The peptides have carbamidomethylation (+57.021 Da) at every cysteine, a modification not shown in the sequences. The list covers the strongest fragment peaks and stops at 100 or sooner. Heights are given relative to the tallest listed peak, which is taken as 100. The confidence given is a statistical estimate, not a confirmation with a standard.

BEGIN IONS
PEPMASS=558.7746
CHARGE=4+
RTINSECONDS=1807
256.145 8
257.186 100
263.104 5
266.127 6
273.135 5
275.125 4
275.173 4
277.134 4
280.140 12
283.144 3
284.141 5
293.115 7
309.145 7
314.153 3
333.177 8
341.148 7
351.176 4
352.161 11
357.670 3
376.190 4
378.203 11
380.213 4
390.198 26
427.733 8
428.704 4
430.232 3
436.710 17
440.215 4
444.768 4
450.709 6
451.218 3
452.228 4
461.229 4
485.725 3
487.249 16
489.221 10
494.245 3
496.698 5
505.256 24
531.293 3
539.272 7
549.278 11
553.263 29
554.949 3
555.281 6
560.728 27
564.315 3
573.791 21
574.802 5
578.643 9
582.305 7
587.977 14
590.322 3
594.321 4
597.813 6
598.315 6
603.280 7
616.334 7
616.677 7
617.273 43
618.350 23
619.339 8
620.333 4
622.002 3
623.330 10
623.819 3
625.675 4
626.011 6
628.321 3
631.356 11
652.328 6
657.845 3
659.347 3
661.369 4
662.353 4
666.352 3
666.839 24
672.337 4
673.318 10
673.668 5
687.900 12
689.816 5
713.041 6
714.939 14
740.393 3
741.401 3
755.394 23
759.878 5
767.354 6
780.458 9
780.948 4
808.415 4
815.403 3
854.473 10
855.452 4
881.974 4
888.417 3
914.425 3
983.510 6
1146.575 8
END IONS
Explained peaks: 505.256 = y_4, 755.394 = y_6 +HL, 378.203 = y_6(2+), 854.473 = y_7 +V, 427.733 = y_7(2+), 983.510 = y_8 +E, 1146.575 = y_9 +Y, 573.791 = y_9(2+), 623.330 = y_10(2+) +V, 666.839 = y_11(2+) +S, 759.878 = y_12(2+) +W, 808.415 = y_13(2+) +P, 539.272 = y_13(3+), 673.318 = y_16(3+) +HHQ, 352.161 = b_3 +DVH, 489.221 = b_4 +H, 617.273 = b_5 +Q, 309.145 = b_5(2+), 357.670 = b_6(2+) +P, 450.709 = b_7(2+) +W, 689.816 = b_11(2+), 487.249 = y_4-H2O, 657.845 = y_11-H2O(2+), 461.229 = a_4
Likeliest peptide: DVHHQPWSVYEVHLGSWR (99%)
Mods: none | Formula: C103H142N30O27 | Monoisotopic mass: 2231.0661 Da | Precursor error: +1.4 ppm | Backbone bonds with an ion: 12 of 17 | Measured neutral mass: 2231.069 Da | Order not fixed by the main ion series: D1-V2, H13-L14, G15-R18

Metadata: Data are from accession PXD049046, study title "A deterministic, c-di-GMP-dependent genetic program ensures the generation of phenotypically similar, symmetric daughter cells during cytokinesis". The biological material was derived from Myxococcus xanthus. Experimental condition: material: cells; treatment: biotin 100 µM and cephalexin 35 µg/ml; time: 4 h; medium: 1% CTT liquid medium; extract: streptavidin enrichment of biotinylated proteins, on-bead tryptic digest. Proteins were subjected to digestion with trypsin. Precursors were fragmented using HCD; instrument: Orbitrap Exploris 480.